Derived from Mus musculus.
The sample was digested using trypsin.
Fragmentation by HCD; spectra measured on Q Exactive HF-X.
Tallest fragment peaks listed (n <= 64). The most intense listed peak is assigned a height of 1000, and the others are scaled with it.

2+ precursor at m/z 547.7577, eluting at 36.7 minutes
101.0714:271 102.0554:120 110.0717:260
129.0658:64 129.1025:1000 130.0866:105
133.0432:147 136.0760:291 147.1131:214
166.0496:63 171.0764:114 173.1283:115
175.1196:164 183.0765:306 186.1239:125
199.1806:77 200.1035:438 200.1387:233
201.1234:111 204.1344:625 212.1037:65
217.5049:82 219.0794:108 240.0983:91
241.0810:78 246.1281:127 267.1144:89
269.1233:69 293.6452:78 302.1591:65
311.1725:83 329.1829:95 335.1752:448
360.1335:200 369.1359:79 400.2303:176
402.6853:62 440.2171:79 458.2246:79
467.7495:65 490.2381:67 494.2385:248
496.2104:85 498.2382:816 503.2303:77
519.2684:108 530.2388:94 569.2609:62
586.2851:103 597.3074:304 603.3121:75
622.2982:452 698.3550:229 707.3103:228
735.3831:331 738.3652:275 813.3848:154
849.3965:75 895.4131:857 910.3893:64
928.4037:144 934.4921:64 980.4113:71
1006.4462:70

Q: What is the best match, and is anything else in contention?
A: AQC[+57.0215]IQSMTR
Reliability: 0.99
Next best: none

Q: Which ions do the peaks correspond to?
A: Q immonium = 101.0714 | C(cam) immonium = 133.0432 | y1+ = 175.1196 | b2-NH3+ = 183.0765 | b2+ = 200.1035 | b3+ = 360.1335 | y4+ = 494.2385 | y8-H2O++ = 503.2303 | QC[+57.0215]IQ internal = 530.2388 | y5+ = 622.2982 | y6+ = 735.3831 | y7+ = 895.4131 | y8-NH3+ = 1006.4462
Likely interfering peptide: AKEEQQDDTVYMGK/3 at m/z 547.92, with y1+ = 147.1131 | b2+ = 200.1387 | y2+ = 204.1344 | b3+ = 329.1829 | y3+ = 335.1752 | b4+ = 458.2246 | y4+ = 498.2382 | b5+ = 586.2851 | y5+ = 597.3074 | y6+ = 698.3550 | y7+ = 813.3848 | y8+ = 928.4037